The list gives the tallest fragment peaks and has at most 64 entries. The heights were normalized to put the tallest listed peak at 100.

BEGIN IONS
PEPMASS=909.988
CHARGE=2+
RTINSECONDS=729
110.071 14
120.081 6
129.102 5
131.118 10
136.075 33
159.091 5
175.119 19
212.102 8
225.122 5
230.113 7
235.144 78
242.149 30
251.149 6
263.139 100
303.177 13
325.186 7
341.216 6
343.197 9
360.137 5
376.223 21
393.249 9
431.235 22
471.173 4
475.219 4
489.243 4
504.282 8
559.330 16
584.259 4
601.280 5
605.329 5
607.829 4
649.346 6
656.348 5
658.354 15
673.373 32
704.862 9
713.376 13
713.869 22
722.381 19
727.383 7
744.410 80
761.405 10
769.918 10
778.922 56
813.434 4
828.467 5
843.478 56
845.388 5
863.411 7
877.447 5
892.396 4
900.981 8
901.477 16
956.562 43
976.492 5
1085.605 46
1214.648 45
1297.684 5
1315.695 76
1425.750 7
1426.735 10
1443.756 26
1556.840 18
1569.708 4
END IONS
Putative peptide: YVLQTEELVANKQQR
Confidence: 99%
Calculated mass: 1817.9636 Da; Explained intensity: 89%; Cleavages seen: 13 of 14; Protein match: Semenogelin-1 (SEMG1, P04279); Location: 194-208; Neutral mass: 1817.961 Da
Fragment assignments:
mz,ion
175.119,y1
303.177,y2
431.235,y3
559.330,y4
673.373,y5
744.410,y6
843.478,y7
956.562,y8
1085.605,y9
1214.648,y10
607.829,y10^2+
1315.695,y11
658.354,y11^2+
1443.756,y12
722.381,y12^2+
1556.840,y13
778.922,y13^2+
263.139,b2
376.223,b3
504.282,b4
605.329,b5
863.411,b7
976.492,b8
656.348,y5-NH3
727.383,y6-NH3
1297.684,y11-H2O
649.346,y11-H2O^2+
1425.750,y12-H2O
1426.735,y12-NH3
713.376,y12-H2O^2+
713.869,y12-NH3^2+
769.918,y13-H2O^2+
235.144,a2
900.981,p-H2O^2+
901.477,p-NH3^2+
212.102,internal-QT-H2O
230.113,internal-QT
242.149,internal-LQ
325.186,internal-LQT-H2O
341.216,internal-VLQ
343.197,internal-LQT
360.137,internal-TEE
136.075,Y immonium

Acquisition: Sample organism: Homo sapiens. Recorded for this sample: material: seminal plasma. Fragmentation method: HCD.